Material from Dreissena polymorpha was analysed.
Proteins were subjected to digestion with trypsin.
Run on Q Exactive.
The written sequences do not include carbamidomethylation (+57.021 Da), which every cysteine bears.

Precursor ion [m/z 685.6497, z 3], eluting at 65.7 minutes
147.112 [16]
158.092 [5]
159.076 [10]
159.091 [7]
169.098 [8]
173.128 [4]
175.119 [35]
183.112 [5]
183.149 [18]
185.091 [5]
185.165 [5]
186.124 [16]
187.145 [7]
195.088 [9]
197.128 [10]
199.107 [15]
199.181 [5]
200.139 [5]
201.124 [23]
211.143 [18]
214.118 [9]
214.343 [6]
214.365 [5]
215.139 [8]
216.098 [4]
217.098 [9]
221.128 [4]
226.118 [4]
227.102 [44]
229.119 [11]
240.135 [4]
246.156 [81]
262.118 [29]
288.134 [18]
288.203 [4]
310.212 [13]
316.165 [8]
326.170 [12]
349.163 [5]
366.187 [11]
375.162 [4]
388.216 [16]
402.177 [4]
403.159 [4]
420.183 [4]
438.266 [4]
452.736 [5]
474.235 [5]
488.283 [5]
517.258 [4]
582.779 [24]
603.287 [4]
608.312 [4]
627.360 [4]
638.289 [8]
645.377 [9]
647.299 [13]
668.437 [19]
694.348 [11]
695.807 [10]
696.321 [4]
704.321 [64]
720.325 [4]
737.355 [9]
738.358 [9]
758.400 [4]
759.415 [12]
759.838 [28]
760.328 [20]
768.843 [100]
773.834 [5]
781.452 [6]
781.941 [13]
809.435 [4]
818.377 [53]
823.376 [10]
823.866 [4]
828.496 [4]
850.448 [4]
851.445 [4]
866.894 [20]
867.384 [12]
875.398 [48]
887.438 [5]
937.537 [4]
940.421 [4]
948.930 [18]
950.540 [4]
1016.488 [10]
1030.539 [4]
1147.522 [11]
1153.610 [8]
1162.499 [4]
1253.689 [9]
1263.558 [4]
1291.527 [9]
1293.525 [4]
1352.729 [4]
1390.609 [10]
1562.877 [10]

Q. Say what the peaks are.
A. y1-17 = 158.092 | b2 = 159.076 | y1 = 175.119 | int NV-28 = 186.124 | int VE-28 = 201.124 | int NV = 214.118 | int VE = 229.119 | y2 = 246.156 | int FN = 262.118 | b3-18 = 288.134 | y6^2 = 388.216 | b4-18 = 402.177 | b4-17 = 403.159 | b4 = 420.183 | y7^2 = 452.736 | y4 = 488.283 | y8^2 = 517.258 | y9^2 = 582.779 | y5-17 = 627.360 | y10-18^2 = 638.289 | y10^2 = 647.299 | y11-17^2 = 695.807 | y11^2 = 704.321 | y6-17 = 758.400 | y12-18^2 = 759.838 | y12-17^2 = 760.328 | y12^2 = 768.843 | y13^2 = 818.377 | y14^2 = 875.398 | y7-17 = 887.438 | y15-17^2 = 940.421 | y15^2 = 948.930 | y8-17 = 1016.488 | y9-17 = 1147.522 | y11-17 = 1390.609

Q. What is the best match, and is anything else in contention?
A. GTFNVENEMEEMRIEAR
Reliability: 99%

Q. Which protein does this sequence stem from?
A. Major facilitator superfamily (MFS) profile domain-containing protein (DPMN_092020, A0A9D4R0J4), residues 295 to 311.

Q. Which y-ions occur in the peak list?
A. y1, y2, y4, y6, y7, y8, y9, y10, y11, y12, y13, y14 and y15.

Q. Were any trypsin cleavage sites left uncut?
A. The count is 1, after R13.

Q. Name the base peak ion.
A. m/z: 768.843 | Ion: y12^2 | Description: the last 12 residues (ENEMEEMRIEAR), charge 2+